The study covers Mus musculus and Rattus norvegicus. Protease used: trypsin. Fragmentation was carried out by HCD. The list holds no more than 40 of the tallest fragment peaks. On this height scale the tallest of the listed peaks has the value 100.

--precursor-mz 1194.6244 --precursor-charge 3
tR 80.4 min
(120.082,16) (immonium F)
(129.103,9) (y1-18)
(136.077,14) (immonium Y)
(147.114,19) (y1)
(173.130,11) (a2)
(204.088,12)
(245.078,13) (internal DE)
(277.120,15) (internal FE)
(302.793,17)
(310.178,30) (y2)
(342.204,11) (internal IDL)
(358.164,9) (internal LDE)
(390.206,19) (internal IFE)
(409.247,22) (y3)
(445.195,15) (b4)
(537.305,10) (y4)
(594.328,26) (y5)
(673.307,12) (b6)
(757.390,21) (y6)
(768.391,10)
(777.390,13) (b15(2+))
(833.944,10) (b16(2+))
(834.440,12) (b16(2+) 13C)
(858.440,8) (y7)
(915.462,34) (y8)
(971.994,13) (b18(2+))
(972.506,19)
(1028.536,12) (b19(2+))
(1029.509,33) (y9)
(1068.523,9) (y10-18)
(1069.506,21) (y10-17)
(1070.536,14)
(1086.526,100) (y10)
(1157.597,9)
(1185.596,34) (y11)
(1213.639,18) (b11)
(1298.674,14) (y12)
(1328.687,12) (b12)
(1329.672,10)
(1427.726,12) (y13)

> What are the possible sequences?
  SLDEIDLSALRDPAGIFELVELVGNGTYGQVYK	firm, 99%

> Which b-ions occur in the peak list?
b4, b6, b11, b12, b15, b16, b18 and b19.

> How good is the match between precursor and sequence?
That is an error of +5.9 ppm, since the calculated m/z is 1194.6173.

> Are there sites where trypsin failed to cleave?
Yes: after R11 (1 in all).